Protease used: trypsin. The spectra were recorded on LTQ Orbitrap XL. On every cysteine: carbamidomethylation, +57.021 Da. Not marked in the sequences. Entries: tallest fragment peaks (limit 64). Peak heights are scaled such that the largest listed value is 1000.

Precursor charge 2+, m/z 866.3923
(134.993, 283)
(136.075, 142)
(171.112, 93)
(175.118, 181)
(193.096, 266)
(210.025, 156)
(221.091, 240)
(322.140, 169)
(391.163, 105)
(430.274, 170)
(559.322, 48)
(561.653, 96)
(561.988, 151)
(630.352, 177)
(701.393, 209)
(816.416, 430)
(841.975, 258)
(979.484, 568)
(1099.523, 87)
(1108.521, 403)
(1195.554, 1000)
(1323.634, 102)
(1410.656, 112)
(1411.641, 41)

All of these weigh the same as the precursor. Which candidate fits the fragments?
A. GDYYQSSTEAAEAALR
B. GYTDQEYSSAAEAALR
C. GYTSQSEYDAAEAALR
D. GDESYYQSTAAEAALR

C - GYTSQSEYDAAEAALR. Compare the matched b and y ions: 5 for A, 8 for B, 13 for C and 5 for D.

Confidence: 99%
Identified fragments:
imm Y 136.075
y1 175.118
a2 193.096
b2 221.091
b3 322.140
b4-18 391.163
y4 430.274
y5 559.322
y6 630.352
y7 701.393
y8 816.416
y9 979.484
y10 1108.521
y11 1195.554
y12 1323.634
y13 1410.656